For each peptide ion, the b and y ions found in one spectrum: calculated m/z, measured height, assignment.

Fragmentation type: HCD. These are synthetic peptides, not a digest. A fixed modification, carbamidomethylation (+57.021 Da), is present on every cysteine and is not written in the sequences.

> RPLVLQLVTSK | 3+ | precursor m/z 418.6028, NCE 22
{147.113, 8%}[y1] {217.634, 1%}[y4(2+)] {233.660, 2%}[b4(2+)] {234.145, 7%}[y2] {254.161, 5%}[b2] {274.176, 4%}[y5(2+)] {290.202, 16%}[b5(2+)] {335.193, 27%}[y3]
{338.205, 7%}[y6(2+)] {354.232, 20%}[b6(2+)] {367.245, 24%}[b3] {394.747, 8%}[y7(2+)] {410.774, 8%}[b7(2+)] {434.261, 41%}[y4] {466.314, 100%}[b4] {547.345, 66%}[y5]
{549.350, 3%}[y10(2+)] {579.398, 41%}[b5] {675.404, 37%}[y6] {707.456, 35%}[b6] {788.488, 9%}[y7] {820.540, 7%}[b7]

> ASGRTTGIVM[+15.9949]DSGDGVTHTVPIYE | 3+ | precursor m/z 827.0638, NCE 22
{148.060, 12%}[y1] {311.124, 51%}[y2] {422.238, 1%}[b9(2+)] {424.208, 1%}[y3] {495.755, 4%}[b10(2+)] {521.261, 51%}[y4] {553.269, 3%}[b11(2+)] {574.294, 1%}[b6]
{596.785, 5%}[b12(2+)] {625.296, 2%}[b13(2+)] {644.314, 3%}[y12(2+)] {682.809, 1%}[b14(2+)] {711.320, 3%}[b15(2+)] {744.400, 7%}[b8] {760.854, 4%}[b16(2+)] {818.862, 3%}[y15(2+)]
{843.468, 6%}[b9] {868.396, 1%}[y16(2+)] {879.907, 2%}[b18(2+)] {930.431, 9%}[b19(2+)] {979.965, 100%}[b20(2+)] {990.504, 2%}[b10] {1028.492, 4%}[b21(2+)] {1085.034, 88%}[b22(2+)]
{1105.531, 2%}[b11] {1166.566, 17%}[b23(2+)] {1230.600, 2%}[y11] {1287.622, 3%}[y12] {1374.654, 1%}[y13] {1489.681, 2%}[y14]

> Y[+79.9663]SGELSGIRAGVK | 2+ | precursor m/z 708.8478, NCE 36
{147.113, 21%}[y1] {246.181, 3%}[y2] {303.203, 6%}[y3] {331.069, 23%}[b2] {374.240, 9%}[y4] {388.090, 10%}[b3] {394.243, 5%}[y8(2+)] {450.785, 12%}[y9(2+)]
{515.306, 5%}[y10(2+)] {517.133, 17%}[b4] {530.341, 18%}[y5] {543.817, 19%}[y11(2+)] {587.333, 16%}[y12(2+)] {630.217, 3%}[b5] {643.425, 7%}[y6] {700.446, 43%}[y7]
{787.478, 100%}[y8] {900.562, 59%}[y9] {1029.605, 11%}[y10] {1043.456, 5%}[b9] {1086.627, 21%}[y11] {1114.493, 2%}[b10] {1171.514, 8%}[b11] {1173.659, 5%}[y12]
{1270.583, 5%}[b12]

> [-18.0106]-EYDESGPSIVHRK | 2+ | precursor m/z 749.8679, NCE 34
{147.113, 4%}[y1] {275.103, 43%}[b2] {303.214, 45%}[y2] {370.232, 3%}[y6(2+)] {390.130, 72%}[b3] {418.759, 40%}[y7(2+)] {440.273, 88%}[y3] {447.269, 41%}[y8(2+)]
{490.785, 39%}[y9(2+)] {519.172, 29%}[b4] {539.341, 100%}[y4] {555.307, 20%}[y10(2+)] {606.204, 16%}[b5] {612.820, 8%}[y11(2+)] {652.425, 26%}[y5] {663.226, 8%}[b6]
{676.815, 6%}[b12(2+)] {739.457, 27%}[y6] {760.278, 2%}[b7] {836.510, 65%}[y7] {847.310, 3%}[b8] {893.532, 71%}[y8] {980.564, 49%}[y9] {1109.606, 6%}[y10]
{1196.522, 3%}[b11] {1224.633, 3%}[y11] {1352.623, 1%}[b12]

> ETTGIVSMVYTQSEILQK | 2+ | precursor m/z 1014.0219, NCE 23
{147.113, 13%}[y1] {275.171, 18%}[y2] {388.255, 44%}[y3] {501.340, 11%}[y4] {502.251, 45%}[b5] {601.319, 39%}[b6] {670.350, 9%}[y11(2+)] {688.351, 7%}[b7]
{717.414, 26%}[y6] {819.392, 23%}[b8] {845.473, 12%}[y7] {918.460, 39%}[b9] {946.520, 59%}[y8] {1081.523, 13%}[b10] {1109.584, 100%}[y9] {1208.652, 52%}[y10]
{1339.693, 21%}[y11] {1426.725, 68%}[y12] {1525.793, 44%}[y13]

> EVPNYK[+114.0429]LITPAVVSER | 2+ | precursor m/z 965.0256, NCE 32
{175.119, 13%}[y1] {229.118, 5%}[b2] {304.162, 3%}[y2] {391.194, 11%}[y3] {490.262, 12%}[y4] {603.277, 3%}[b5] {660.367, 4%}[y6] {663.891, 4%}[y11(2+)]
{745.422, 6%}[y12(2+)] {757.420, 79%}[y7] {802.444, 3%}[y13(2+)] {845.415, 2%}[b6] {850.970, 41%}[y14(2+)] {858.468, 93%}[y8] {900.504, 2%}[y15(2+)] {971.552, 95%}[y9]
{1084.636, 100%}[y10] {1326.774, 34%}[y11] {1489.837, 10%}[y12] {1603.880, 6%}[y13] {1700.933, 4%}[y14]

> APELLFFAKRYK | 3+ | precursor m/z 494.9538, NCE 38
{147.113, 11%}[y1] {169.097, 24%}[b2] {297.690, 3%}[y4(2+)] {298.140, 11%}[b3] {310.176, 8%}[y2] {333.208, 10%}[y5(2+)] {406.742, 29%}[y6(2+)] {411.224, 4%}[b4]
{466.277, 34%}[y3] {480.277, 58%}[y7(2+)] {524.308, 3%}[b5] {536.819, 44%}[y8(2+)] {593.361, 44%}[y9(2+)] {594.372, 45%}[y4] {657.882, 56%}[y10(2+)] {665.409, 98%}[y5]
{706.408, 11%}[y11(2+)] {812.478, 100%}[y6] {959.546, 85%}[y7] {1072.630, 32%}[y8] {1185.714, 8%}[y9] {1314.757, 3%}[y10]